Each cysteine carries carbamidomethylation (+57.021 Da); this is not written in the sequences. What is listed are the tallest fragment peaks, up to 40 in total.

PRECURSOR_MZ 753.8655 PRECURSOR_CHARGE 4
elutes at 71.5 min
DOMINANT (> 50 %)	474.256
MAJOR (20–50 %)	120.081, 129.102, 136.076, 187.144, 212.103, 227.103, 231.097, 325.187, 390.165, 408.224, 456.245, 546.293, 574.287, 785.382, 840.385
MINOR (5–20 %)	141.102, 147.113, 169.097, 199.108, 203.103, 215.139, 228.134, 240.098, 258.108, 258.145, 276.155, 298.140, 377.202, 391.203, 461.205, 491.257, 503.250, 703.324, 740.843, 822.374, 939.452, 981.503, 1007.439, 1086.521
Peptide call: APEYLPNLTIEQYGEAHFVHNDPTEK (99%)
PTMs: none
Backbone bonds with an ion: 15 of 25
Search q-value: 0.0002
Protein match: corrinoid adenosyltransferase (cobO, Q73R81)
Location: 50-75
Species: Treponema denticola
Stretches of unproven order: A1-P2, P6-N7, L8-Q12, G14-H17, N21-D22
Assignments: F immonium (120.081), y1-H2O (129.102), Y immonium (136.076), a2 (141.102), y1 (147.113), b2 (169.097), int(LT-CO) (187.144), int(PT) (199.108), int(TE-CO) (203.103), int(PN) (212.103), int(LT) (215.139), int(PE) (227.103), int(NL) (228.134), int(TE) (231.097), int(EQ-H2O) (240.098), int(EQ) (258.108), y2-H2O (258.145), y2 (276.155), b3 (298.140), int(LPN) (325.187), y3 (377.202), int(PEY) (390.165), y4-H2O (456.245), b4 (461.205), y4 (474.256), int(PEYL) (503.250), a5 (546.293), b5 (574.287), y6 (703.324), y13 2+ (740.843), b7 (785.382), y14 2+ (822.374), y7 (840.385), y8 (939.452), b9-H2O (981.503), y9 (1086.521)

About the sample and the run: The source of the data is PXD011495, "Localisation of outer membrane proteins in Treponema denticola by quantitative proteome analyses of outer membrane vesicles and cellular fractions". The sample is from Treponema denticola ATCC 35405. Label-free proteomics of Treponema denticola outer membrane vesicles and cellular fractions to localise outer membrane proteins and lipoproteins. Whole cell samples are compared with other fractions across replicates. Sample details: strain: ATCC 35405. Digested with trypsin. Data were collected on Q Exactive.